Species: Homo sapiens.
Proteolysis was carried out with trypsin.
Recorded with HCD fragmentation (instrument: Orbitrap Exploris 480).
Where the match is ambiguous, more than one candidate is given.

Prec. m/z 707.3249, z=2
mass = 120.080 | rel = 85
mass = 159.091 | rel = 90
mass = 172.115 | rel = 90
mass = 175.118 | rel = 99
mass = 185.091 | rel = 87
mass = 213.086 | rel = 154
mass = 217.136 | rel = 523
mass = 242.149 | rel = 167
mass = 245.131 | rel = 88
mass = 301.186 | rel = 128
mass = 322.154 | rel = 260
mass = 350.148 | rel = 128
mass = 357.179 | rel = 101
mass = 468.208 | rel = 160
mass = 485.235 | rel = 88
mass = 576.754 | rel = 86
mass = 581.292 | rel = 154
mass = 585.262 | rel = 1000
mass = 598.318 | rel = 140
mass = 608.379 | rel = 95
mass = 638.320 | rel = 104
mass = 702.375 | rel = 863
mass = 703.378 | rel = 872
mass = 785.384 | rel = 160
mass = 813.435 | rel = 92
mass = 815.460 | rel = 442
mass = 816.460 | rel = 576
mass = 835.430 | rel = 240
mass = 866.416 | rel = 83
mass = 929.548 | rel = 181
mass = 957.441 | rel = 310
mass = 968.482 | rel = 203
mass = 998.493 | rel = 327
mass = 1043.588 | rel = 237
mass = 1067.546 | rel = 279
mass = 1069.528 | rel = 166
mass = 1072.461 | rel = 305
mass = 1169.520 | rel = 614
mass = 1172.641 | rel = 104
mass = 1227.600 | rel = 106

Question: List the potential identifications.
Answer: MIPDGDFNSYVR
Assignment confidence: firm, 99%

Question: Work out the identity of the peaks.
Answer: 120.080 Imm-F, 175.118 y1, 217.136 a2, 245.131 b2, 576.754 y10-NH3 2+, 585.262 y10 2+, 638.320 y5, 785.384 y6, 957.441 y8, 1072.461 y9, 1169.520 y10

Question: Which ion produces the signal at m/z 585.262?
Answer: You are looking at y10 2+ at m/z 585.262, which corresponds to the last 10 residues (PDGDFNSYVR), charge 2+.